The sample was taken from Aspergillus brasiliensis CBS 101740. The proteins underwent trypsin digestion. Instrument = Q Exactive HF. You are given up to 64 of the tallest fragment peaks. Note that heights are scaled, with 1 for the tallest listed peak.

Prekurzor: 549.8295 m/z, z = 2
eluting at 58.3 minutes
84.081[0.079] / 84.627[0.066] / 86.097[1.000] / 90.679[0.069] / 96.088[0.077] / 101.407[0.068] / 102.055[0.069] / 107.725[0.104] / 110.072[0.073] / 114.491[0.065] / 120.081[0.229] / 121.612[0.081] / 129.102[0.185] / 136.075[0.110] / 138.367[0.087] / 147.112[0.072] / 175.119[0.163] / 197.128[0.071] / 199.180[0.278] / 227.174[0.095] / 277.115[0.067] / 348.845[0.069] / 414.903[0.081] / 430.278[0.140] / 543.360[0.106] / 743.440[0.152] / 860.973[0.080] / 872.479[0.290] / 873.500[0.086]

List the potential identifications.
LLEEALGVVR (firm, 99%)

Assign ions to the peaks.
86.10 → immonium L/I
102.06 → immonium E
175.12 → y1
199.18 → a2
227.17 → b2
430.28 → y4
543.36 → y5
743.44 → y7
872.48 → y8

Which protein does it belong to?
Vacuolar protein sorting-associated protein 35 (ASPBRDRAFT_43283, A0A1L9UJU0), residues 14 to 23.

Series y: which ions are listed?
y1, y4, y5, y7 and y8.